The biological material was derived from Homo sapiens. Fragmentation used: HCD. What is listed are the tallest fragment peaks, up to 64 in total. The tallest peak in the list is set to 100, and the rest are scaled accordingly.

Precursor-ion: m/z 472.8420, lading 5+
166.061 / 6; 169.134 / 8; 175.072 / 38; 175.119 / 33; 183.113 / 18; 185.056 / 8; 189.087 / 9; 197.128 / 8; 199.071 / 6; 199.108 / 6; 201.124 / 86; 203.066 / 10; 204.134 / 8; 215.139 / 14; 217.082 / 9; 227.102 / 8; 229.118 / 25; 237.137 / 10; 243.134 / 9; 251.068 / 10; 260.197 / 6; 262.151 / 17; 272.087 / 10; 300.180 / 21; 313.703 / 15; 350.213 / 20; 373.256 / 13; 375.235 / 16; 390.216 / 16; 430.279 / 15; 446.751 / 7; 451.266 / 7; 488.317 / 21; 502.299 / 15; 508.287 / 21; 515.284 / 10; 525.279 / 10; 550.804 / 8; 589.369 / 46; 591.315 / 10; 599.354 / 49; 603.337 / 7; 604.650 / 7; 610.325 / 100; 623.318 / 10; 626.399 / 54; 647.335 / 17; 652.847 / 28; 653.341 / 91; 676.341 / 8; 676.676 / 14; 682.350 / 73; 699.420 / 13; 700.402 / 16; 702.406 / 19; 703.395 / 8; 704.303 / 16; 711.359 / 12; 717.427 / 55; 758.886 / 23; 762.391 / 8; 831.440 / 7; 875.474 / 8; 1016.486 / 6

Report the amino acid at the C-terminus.
R = arginine.

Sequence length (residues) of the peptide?
Length: 21 residues.

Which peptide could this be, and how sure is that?
IDSSEGVRPDGFAHIRDFVSR - 99%

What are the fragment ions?
* 610.325 = y16(3+)
* 653.341 = y17(3+)
* 201.124 = a2
* 682.350 = y18(3+)
* 175.072 = internal SS
* 175.119 = y1
* 652.847 = y11(2+)
* 229.118 = b2
* 758.886 = y13(2+)
* 508.287 = y4
* 262.151 = y2
* 390.216 = y6(2+)
* 711.359 = y19(3+)
* 591.315 = y15(3+)
* 623.318 = y5
* 515.284 = y8(2+)
* 203.066 = internal DS
* 189.087 = internal SE-CO
* 217.082 = internal SE
* 875.474 = y7-NH3
* 762.391 = y6-NH3
* 185.056 = internal DS-H2O
* 550.804 = y9(2+)
* 446.751 = y7(2+)
* 199.071 = internal SE-H2O

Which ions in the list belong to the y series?
y1, y2, y4, y5, y6, y7, y8, y9, y11, y13, y15, y16, y17, y18 and y19.

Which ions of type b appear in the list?
b2.

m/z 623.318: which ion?
You are looking at y5 at m/z 623.318, which corresponds to the last 5 residues (DFVSR), charge 1+.

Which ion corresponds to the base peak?
The peak at m/z 610.325 is y16(3+): the last 16 residues (GVRPDGFAHIRDFVSR), charge 3+.